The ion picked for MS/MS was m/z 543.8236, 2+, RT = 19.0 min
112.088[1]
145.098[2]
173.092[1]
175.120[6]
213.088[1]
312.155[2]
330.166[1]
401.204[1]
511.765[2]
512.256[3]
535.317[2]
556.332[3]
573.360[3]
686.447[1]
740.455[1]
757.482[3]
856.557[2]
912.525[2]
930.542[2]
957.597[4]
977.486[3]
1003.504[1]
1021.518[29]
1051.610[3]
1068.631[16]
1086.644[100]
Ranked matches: {"ETVAIGGKRR": "99%"}
Molecular formula: C45H83N17O14
Mass error: +1.9 ppm
Bonds covered: 6 of 9
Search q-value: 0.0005
Source protein: TATA box-binding protein-associated factor RNA polymerase I subunit A (TAF1A, Q15573)
Protein positions: 38-47
Species: Homo sapiens
Observed mass: 1085.633 Da
Stretches of unproven order: G6-R9
Interpreted peaks: 112.088 imm R-NH3, 175.120 y1, 213.088 b2-H2O, 312.155 b3-H2O, 330.166 b3, 401.204 b4, 556.332 y5-NH3, 573.360 y5, 686.447 y6, 740.455 y7-NH3, 757.482 y7, 856.557 y8, 912.525 b9, 957.597 y9, 1086.644 p

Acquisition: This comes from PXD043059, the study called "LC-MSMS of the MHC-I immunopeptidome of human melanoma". Taxon: Homo sapiens. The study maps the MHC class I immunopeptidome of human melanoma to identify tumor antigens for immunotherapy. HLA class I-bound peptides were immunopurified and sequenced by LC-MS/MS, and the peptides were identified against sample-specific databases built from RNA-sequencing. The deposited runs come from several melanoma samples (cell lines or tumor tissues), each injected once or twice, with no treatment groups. Conditions of this sample: extract: MHC class I immunoprecipitated peptides. Enzyme: none (no digestion step). Run on orbitrap.